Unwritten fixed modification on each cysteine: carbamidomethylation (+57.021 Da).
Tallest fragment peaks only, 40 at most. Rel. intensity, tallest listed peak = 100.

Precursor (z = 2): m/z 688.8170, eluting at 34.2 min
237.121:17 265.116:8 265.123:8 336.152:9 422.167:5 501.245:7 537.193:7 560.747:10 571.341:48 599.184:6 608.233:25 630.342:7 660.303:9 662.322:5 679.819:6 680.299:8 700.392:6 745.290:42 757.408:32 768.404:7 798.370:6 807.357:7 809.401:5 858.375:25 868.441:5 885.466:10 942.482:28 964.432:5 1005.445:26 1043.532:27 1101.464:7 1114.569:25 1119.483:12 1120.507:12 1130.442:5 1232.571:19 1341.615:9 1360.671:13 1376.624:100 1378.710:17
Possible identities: {"GSINFLHADCDK": 0.99}
Mods: only the fixed ones | Calculated monoisotopic mass: 1375.6190 Da | Explained intensity: 47% | Bond coverage: 9 of 11 | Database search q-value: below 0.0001 | Measured neutral mass: 1375.619 Da | Order taken from the database: C10-K12
Explained peaks:
237.121 17 unknown
265.116 8 unknown
265.123 8 unknown
336.152 9 unknown
422.167 5 y3
501.245 7 b5-H2O
537.193 7 y4
560.747 10 unknown
571.341 48 unknown
599.184 6 unknown
608.233 25 y5
630.342 7 unknown
660.303 9 y11++
662.322 5 unknown
679.819 6 p-H2O++
680.299 8 p-NH3++
700.392 6 unknown
745.290 42 y6
757.408 32 unknown
768.404 7 unknown
798.370 6 unknown
807.357 7 unknown
809.401 5 unknown
858.375 25 y7
868.441 5 unknown
885.466 10 unknown
942.482 28 unknown
964.432 5 unknown
1005.445 26 y8
1043.532 27 unknown
1101.464 7 y9-H2O
1114.569 25 unknown
1119.483 12 y9
1120.507 12 unknown
1130.442 5 unknown
1232.571 19 y10
1341.615 9 unknown
1360.671 13 unknown
1376.624 100 p
1378.710 17 unknown

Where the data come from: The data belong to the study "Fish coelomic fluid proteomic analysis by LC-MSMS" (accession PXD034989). Enzyme used for proteolysis: trypsin. Spectrometer: timsTOF Pro.